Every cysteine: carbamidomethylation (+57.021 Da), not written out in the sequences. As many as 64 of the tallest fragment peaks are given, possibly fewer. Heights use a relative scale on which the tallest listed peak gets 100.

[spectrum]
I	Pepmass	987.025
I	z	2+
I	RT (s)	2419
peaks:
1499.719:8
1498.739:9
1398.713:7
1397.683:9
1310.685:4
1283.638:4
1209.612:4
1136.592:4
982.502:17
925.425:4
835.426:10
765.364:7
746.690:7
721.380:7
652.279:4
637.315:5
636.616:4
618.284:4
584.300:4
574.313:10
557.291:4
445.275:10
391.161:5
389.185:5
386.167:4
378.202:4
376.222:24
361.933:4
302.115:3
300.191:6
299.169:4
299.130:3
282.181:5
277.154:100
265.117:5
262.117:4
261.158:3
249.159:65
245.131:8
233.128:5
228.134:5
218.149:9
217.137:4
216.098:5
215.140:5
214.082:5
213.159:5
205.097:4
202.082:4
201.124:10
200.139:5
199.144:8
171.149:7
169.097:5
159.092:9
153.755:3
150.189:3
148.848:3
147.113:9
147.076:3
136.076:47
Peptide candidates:
#1 YLVVTSTNIFNFENIAK (prob. 0.99)
Modifications: none
Formula: C92H141N21O27
Share of listed intensity explained: 73%
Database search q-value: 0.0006
Source protein: 60S ribosomal protein L6, putative (PF3D7_1338200, A0A5K1K8V8)
Protein positions: 103-119
Measured neutral mass: 1972.035 Da
Order not shown by the fragments: Y1-L2, N8-I9, N14-I15
Identified fragments: b2 (277.154) | a2 (249.159) | Y immonium (136.076) | b3 (376.222) | y8 (982.502) | y7 (835.426) | y2-NH3 (201.124) | y5 (574.313) | y4 (445.275) | y1 (147.113) | y13 (1498.739) | y12 (1397.683) | y2 (218.149) | int. VV (199.144) | y6 (721.380) | int. VV-CO (171.149) | int. VVT (300.191) | int. NI (228.134) | y2-H2O (200.139) | int. LV (213.159) | int. TN (216.098) | int. NFE (391.161) | int. VVT-H2O (282.181) | y10 (1209.612) | int. NIA (299.169) | int. FN (262.117) | y11 (1310.685) | y5-NH3 (557.291) | int. IF (261.158)

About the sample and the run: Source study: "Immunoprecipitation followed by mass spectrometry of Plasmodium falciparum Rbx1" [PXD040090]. Sample organism: Plasmodium falciparum 3D7. Experimental condition: genotype: episomal PfRbx1-myc expression; treatment: Myc-Trap immunoprecipitation; extract: anti-Myc immunoprecipitate eluate. Protease used: trypsin. MS instrument: Q Exactive HF | fragmentation: HCD.